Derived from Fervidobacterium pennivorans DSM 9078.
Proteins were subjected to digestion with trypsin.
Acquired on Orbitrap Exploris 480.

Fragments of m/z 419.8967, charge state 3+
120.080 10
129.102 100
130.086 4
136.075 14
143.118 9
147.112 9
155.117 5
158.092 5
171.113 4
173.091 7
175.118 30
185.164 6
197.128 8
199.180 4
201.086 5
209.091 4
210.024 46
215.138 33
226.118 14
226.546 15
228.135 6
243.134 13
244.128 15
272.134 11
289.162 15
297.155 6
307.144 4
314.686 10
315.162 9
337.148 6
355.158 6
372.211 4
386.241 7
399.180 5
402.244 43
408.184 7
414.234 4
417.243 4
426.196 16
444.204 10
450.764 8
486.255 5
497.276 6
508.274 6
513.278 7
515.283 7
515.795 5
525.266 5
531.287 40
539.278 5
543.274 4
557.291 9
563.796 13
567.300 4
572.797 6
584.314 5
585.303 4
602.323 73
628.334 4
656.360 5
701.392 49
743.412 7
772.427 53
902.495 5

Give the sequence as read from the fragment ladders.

For precursor m/z 419.8967 and charge 3+: neutral mass 1256.668 Da.

y series from the C-terminal end, starting value H2O + H+ (19.018):
y1 175.118: +156.100 = R
y2 289.162: +114.044 = N
y3 402.244: +113.082 = L/I
y4 531.287: +129.043 = E
y5 602.323: +71.036 = A
y6 701.392: +99.069 = V
y7 772.427: +71.035 = A
Taking the last y ion from MH+ leaves 485.25 = an unresolved gap

b series read N-terminus first; origin at a proton (1.007):
b2 243.134: +242.127 = a gap, perhaps E + L/I, or K + N
b4 486.255: +243.121 = a gap, perhaps D + K, or R + S
b5 557.291: +71.036 = A
b6 656.360: +99.069 = V

These singly charged ions give only part of the sequence: [242.127 Da][243.121 Da]AVAELNR. L stands for leucine or isoleucine, which have the same mass.

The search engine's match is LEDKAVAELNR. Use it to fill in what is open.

242.127: LE, 242.127 by calculation
243.121: DK, 243.122 by calculation
Total: 1256.672 Da calculated, 1256.668 Da from the precursor.

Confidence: 99%
Fragment annotation: y1+ 175.118, y2+ 289.162, y3+ 402.244, y4+ 531.287, y5+ 602.323, y6+ 701.392, y7+ 772.427, y8++ 450.764, y9++ 508.274, y10++ 572.797, b2+ 243.134, b4+ 486.255, b5+ 557.291, b6+ 656.360, y1-NH3+ 158.092, y2-NH3+ 272.134, y4-H2O+ 513.278, y5-H2O+ 584.314, y5-NH3+ 585.303, y10-H2O++ 563.796, b5-H2O+ 539.278, a2+ 215.138, internal AV-CO 143.118, internal AV 171.113, internal AE-CO 173.091, internal AE 201.086, internal LN 228.135, internal DK 244.128, internal DKAV 414.234, internal EDKA 444.204